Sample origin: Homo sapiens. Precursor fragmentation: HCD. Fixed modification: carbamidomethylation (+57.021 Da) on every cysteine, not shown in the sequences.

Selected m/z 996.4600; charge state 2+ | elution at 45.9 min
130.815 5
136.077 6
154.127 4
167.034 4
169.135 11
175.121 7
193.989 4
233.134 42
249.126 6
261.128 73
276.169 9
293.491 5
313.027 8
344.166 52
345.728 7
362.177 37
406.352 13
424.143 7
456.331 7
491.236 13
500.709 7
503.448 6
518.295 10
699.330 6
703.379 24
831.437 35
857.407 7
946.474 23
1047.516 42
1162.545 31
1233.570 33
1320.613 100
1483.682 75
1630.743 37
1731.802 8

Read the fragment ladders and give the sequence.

Precursor neutral mass is 1990.905 Da (m/z 996.4600, charge state 2+).

Take water plus a proton (19.018) as the start and read the y series from the C-terminus:
y1 175.121: +156.103 = R
y2 276.169: +101.048 = T
y4 518.295: +242.126 = maybe E + L/I, or K + N; order not shown
y6 703.379: +185.084 = maybe A + N, or G + Q; order not shown
y7 831.437: +128.058 = Q
y8 946.474: +115.037 = D
y9 1047.516: +101.042 = T
y10 1162.545: +115.029 = D
y11 1233.570: +71.025 = A
y12 1320.613: +87.043 = S
y13 1483.682: +163.069 = Y
y14 1630.743: +147.061 = F
y15 1731.802: +101.059 = T
From the last y ion to the intact peptide (MH+): 260.11 = maybe L/I + M(+15.99), or P + Y; order not shown

b-ion series, N-terminus onward, starting at 1.007 (a proton):
b2 261.128: +260.121 = maybe L/I + M(+15.99), or P + Y; order not shown
b3 362.177: +101.049 = T

Combined: [260.121 Da]TFYSADTDQ[185.084 Da][242.126 Da]TR. These steps give only the mass of each gap.

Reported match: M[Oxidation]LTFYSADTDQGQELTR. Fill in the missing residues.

260.121 Da is M[Oxidation]L, whose residues add up to 260.119.
185.084 Da is GQ, whose residues add up to 185.080.
242.126 Da is EL, whose residues add up to 242.127.
Total: 1990.894 Da calculated, 1990.905 Da from the precursor.

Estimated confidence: near certain, 99%
Peak annotations: y1 at 175.121; y2 at 276.169; y4 at 518.295; y6 at 703.379; y7 at 831.437; y8 at 946.474; y9 at 1047.516; y10 at 1162.545; y11 at 1233.570; y12 at 1320.613; y13 at 1483.682; y14 at 1630.743; y15 at 1731.802; b2 at 261.128; b3 at 362.177; y15-18^2 at 857.407; b3-18 at 344.166; b4-18 at 491.236; a2 at 233.134; int. TF at 249.126; imm. Y at 136.077